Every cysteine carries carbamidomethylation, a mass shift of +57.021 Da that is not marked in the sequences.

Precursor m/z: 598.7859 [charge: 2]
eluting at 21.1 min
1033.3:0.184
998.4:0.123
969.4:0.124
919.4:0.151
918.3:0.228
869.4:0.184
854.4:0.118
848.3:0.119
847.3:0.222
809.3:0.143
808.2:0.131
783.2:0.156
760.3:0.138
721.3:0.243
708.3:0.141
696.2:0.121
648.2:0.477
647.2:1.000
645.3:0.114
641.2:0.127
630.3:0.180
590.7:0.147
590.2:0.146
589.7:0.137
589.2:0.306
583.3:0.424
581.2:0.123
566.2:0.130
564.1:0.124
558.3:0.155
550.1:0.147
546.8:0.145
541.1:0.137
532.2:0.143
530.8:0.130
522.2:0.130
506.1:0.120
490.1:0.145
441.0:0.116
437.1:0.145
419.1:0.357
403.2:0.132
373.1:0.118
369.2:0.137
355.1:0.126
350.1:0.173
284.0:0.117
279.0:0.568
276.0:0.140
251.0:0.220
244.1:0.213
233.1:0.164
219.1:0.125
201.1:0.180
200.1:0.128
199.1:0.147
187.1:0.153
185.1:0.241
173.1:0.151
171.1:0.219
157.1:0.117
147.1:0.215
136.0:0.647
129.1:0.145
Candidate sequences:
#1 YDASIPM[Oxidation]GAQK (0.98)
Mods: oxidation on M7
Molecular formula: C51H81N13O18S
Calculated monoisotopic mass: 1195.5543 Da
Intensity explained: 38%
Bond coverage: 6 of 10
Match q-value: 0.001
Neutral mass: 1195.557 Da
What each peak is: y1 = 147.1, a2 = 251.0, b2 = 279.0, b3 = 350.1, y4 = 403.2, b4-H2O = 419.1, b4 = 437.1, b5-H2O = 532.2, y5 or b5 = 550.1, precursor-H2O(2+) = 589.7, y6 = 647.2, y6 M+1 = 648.2, y7 = 760.3, y8 = 847.3, y8 M+1 = 848.3, y9 = 918.3, y9 M+1 = 919.4, b10-NH3 or y10 = 1033.3

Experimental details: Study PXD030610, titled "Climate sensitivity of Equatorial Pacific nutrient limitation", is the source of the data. Protease: trypsin. Run on Orbitrap Fusion. Fragment masses are of low resolution, good to about 0.5 m/z.